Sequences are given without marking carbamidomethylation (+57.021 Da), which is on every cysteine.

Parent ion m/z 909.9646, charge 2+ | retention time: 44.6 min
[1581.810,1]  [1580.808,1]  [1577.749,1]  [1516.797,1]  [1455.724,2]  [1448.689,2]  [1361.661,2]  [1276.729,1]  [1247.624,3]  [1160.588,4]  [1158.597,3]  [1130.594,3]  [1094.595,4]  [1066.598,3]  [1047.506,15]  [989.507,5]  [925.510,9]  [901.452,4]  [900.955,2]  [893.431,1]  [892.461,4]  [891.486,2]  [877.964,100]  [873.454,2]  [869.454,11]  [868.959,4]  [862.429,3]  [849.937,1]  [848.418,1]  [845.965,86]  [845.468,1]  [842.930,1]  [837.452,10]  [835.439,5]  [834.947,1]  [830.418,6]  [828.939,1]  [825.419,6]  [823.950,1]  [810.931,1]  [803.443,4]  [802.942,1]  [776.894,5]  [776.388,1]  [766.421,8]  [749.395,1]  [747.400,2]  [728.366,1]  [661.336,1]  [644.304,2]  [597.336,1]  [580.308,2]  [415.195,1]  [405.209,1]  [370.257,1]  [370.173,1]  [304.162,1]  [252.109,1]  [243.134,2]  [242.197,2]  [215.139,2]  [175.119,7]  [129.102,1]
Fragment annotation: y1 = 175.12 | a2 = 242.20 | y2 = 304.16 | a3 = 370.26 | y5-CH4SO = 597.34 | y5-NH3 = 644.30 | y5 = 661.34 | b7-CH4SO = 766.42 | b7 = 830.42 | precursor-CH4SO^2 = 877.96 | precursor-H2O^2 = 900.96 | precursor-NH3^2 = 901.45 | y8-CH4SO = 925.51 | y8 = 989.51 | b10-CH4SO = 1094.60 | a10 = 1130.59 | b10 = 1158.60 | b14-CH4SO = 1580.81 | b14-CH4SO iso1 = 1581.81
Candidate peptides:
#1 RIQM[Oxidation]GIDQTVPLM[Oxidation]ER (confidence 0.90)
PTMs: oxidation on M4 and oxidation on M13; Formula: C75H131N23O25S2; Monoisotopic mass: 1817.9128 Da; Matched intensity: 44%; Source protein: BLOC-1-related complex subunit 5 (Borcs5, Q9D920); Protein positions: 158-172; Taxon: Mus musculus; Order not shown by the fragments: R1-D7, Q8-V10, P11-M13

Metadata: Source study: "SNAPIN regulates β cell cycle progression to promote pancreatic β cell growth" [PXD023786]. This one is from Mus musculus. Sample conditions: strain: Min6; material: pancreatic beta cell line cells; treatment: anti-Flag pull-down; extract: Flag immunoprecipitation eluate. Digestion protease: trypsin. Fragmentation was carried out by HCD, with Orbitrap Fusion Lumos as the instrument.